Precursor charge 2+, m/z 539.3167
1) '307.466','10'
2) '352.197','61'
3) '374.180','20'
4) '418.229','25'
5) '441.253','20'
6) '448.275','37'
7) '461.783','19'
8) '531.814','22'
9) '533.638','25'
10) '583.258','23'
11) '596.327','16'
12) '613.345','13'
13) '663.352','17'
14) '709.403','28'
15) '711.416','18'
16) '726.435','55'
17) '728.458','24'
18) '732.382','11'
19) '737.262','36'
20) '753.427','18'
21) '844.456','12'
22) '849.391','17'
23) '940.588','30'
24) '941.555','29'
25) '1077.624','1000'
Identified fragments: y5+ 613.35, y6+ 726.44, b2+ 352.20, b4+ 596.33, b5+ 709.40, precursor+ 1077.62
Rank 1: HK[hydroxyisobutyryl]IMLPPR
Probability: 40%

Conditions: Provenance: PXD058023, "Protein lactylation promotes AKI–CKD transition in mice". The specimen is from Mus musculus. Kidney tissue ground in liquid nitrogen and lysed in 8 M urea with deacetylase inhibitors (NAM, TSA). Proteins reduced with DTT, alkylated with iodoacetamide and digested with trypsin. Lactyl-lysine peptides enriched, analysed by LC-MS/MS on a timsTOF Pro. Recorded for this sample: material: kidney. Enzymatic digestion was performed using trypsin. Mass spectrometer: timsTOF Pro. Where isotope peaks gave a fragment's charge, it was converted to its singly charged m/z.